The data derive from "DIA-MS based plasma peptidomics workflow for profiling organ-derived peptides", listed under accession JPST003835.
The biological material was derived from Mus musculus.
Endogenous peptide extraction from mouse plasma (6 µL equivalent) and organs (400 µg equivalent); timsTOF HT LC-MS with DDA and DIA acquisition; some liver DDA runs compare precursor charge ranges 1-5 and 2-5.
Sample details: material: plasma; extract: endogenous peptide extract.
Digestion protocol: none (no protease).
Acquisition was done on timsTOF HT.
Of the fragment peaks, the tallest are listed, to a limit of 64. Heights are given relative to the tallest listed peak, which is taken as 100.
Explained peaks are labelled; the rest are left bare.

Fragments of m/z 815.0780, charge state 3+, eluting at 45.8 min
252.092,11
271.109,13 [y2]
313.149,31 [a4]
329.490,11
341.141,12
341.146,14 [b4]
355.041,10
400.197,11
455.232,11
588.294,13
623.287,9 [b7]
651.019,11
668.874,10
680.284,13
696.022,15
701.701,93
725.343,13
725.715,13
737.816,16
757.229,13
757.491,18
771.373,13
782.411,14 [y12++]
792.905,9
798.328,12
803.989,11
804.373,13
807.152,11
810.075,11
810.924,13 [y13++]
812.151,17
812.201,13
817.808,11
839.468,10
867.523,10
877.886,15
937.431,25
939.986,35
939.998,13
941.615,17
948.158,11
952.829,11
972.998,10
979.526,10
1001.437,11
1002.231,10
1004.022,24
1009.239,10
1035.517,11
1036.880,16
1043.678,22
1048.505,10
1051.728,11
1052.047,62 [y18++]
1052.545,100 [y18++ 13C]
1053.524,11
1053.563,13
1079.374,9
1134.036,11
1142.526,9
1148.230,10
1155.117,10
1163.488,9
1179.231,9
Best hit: [-17.0265]-QTGAPQGSLGEYLFERLTLKHD
P(correct): 0.60
Precursor neutral mass: 2442.212 Da